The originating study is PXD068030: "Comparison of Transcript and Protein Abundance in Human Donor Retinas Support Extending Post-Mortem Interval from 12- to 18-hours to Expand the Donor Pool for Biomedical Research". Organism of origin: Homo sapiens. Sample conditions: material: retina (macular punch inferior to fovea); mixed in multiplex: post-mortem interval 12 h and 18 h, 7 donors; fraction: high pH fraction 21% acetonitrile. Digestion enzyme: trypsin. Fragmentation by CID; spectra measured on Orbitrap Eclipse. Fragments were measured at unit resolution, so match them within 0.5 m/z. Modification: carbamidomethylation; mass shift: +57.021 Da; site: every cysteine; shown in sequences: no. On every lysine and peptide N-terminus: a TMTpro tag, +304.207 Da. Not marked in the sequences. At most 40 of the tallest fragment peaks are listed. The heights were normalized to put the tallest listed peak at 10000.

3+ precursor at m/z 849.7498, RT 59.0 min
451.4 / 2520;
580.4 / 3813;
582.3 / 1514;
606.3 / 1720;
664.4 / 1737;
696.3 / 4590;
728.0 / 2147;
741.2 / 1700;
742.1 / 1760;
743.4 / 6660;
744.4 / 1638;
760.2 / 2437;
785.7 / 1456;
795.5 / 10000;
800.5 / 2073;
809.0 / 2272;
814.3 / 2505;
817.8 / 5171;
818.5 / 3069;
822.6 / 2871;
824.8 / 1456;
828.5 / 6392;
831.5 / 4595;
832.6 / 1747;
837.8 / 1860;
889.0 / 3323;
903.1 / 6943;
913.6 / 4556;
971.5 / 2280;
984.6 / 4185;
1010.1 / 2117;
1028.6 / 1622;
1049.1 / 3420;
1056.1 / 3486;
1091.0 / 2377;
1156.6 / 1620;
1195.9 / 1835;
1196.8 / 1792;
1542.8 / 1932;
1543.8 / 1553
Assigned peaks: 451.4 (y1 +K) | 580.4 (y2 +E) | 743.4 (y3 +Y) | 913.6 (y5 +GL) | 1028.6 (y6 +D) | 1156.6 (y7 +Q) | 971.5 (y14²⁺) | 606.3 (b2 +WN(deam)) | 800.5 (b4 +GH) | 582.3 (b7²⁺ +TDM(ox)) | 696.3 (b9²⁺ +ID) | 760.2 (b10²⁺ +Q) | 817.8 (b11²⁺ +D) | 903.1 (b13²⁺ +GL) | 984.6 (b14²⁺ +Y) | 1049.1 (b15²⁺ +E) | 809.0 (b11-H2O²⁺) | 744.4 (y3 isotope)
Top hit: WN(deam)GHTDM(ox)IDQDGLYEK, 0.95
Mods: deamidation on N2 and oxidation on M7
Precursor mass error: +1.2 ppm
Share of listed intensity explained: 49%
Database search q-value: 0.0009
Protein: Prenylcysteine oxidase 1 (PCYOX1, Q9UHG3)
Measured neutral mass: 2546.228 Da